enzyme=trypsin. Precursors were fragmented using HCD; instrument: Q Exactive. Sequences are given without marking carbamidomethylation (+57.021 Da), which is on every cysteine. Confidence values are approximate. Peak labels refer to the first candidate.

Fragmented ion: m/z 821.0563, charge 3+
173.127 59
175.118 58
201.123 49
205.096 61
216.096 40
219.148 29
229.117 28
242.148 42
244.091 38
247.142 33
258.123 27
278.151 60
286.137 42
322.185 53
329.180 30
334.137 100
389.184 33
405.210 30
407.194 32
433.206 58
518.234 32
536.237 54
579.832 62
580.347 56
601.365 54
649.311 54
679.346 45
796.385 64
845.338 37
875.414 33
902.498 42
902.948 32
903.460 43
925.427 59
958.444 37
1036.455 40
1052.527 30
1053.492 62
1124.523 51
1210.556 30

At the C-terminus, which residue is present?
The residue is lysine (K).

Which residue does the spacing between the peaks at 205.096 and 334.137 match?
Gap: 129.041 | Match: glutamate (E) | Residue mass: 129.043

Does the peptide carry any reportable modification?
Negative.

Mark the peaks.
278.151 = y2 +MK | 407.194 = y3 +E | 536.237 = y4 +E | 649.311 = y5 +L | 796.385 = y6 +F | 925.427 = y7 +E | 1053.492 = y8 +Q | 1124.523 = y9 +A | 205.096 = b2 +FG | 334.137 = b3 +E | 433.206 = b4 +V | 679.346 = b6 +FV | 389.184 = y3-H2O | 1036.455 = y8-NH3 | 405.210 = a4 | 173.127 = int. SL-CO | 201.123 = int. SL | 216.096 = int. QS | 219.148 = int. VF-CO | 229.117 = int. EV | 242.148 = int. LQ | 244.091 = int. NE | 247.142 = int. VF | 286.137 = int. GEV | 329.180 = int. SLQ

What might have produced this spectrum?
* FGEVFVSLQSNEAQEFLEEMK (secure)

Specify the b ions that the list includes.
b2, b3, b4 and b6.

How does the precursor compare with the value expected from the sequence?
Against the calculated m/z of 821.0579, the error is -2.0 ppm.

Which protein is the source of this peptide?
Uncharacterized protein (TRIADDRAFT_17678, B3RIP2, Trichoplax adhaerens), residues 3 to 23.